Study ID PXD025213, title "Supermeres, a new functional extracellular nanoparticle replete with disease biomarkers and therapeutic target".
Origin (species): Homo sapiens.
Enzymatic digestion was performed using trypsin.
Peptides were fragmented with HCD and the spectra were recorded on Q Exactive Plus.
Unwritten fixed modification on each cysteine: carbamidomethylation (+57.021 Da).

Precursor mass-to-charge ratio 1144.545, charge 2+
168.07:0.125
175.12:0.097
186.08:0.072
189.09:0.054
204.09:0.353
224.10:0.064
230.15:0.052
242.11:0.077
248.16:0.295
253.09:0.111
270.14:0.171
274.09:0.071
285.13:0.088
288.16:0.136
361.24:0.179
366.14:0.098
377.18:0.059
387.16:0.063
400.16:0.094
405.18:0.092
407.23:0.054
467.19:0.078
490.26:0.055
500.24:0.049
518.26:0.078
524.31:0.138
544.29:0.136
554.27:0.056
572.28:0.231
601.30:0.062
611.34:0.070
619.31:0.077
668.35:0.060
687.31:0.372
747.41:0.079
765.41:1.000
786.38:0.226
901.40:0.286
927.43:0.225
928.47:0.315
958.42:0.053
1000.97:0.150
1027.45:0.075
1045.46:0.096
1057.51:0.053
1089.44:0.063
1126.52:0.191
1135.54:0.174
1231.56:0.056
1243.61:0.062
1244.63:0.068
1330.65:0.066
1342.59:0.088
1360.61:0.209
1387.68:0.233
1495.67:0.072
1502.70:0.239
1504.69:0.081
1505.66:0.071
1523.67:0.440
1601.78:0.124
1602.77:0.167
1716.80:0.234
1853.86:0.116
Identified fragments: 189.09 (b2), 224.10 (internal PGS-H2O), 230.15 (y2-H2O), 242.11 (internal PGS), 248.16 (y2), 253.09 (internal HD), 270.14 (b3-H2O), 285.13 (internal FH), 288.16 (b3), 361.24 (y3), 400.16 (internal FHD), 405.18 (internal YPGS), 467.19 (internal HDVD), 518.26 (internal PGSYL), 524.31 (y4), 544.29 (a5), 554.27 (b5-H2O), 572.28 (b5), 611.34 (y5), 619.31 (internal PGSYLT), 668.35 (y6), 687.31 (b6), 747.41 (y7-H2O), 765.41 (y7), 786.38 (b7), 901.40 (b8), 927.43 (y17 2+), 928.47 (y8), 958.42 (b9), 1000.97 (y18 2+), 1027.45 (b10-H2O), 1045.46 (b10), 1057.51 (y9), 1126.52 (b11-H2O), 1135.54 (precursor-H2O 2+), 1231.56 (b12), 1330.65 (y12), 1342.59 (b13-H2O), 1360.61 (b13), 1387.68 (y13), 1495.67 (a14), 1502.70 (y14), 1505.66 (b14-H2O), 1523.67 (b14), 1601.78 (y15), 1602.77 (y15 isotope), 1716.80 (y16), 1853.86 (y17)
Peptide: TSVFHDVDGSVSEYPGSYLTK, confident, 99%
Modifications: none
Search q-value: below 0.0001
Source protein: Cell migration-inducing and hyaluronan-binding protein (CEMIP, Q8WUJ3)
Taxon: Homo sapiens
Precursor neutral mass: 2287.075 Da
Residues the ladder does not order: T1-S2, V11-S12, T20-K21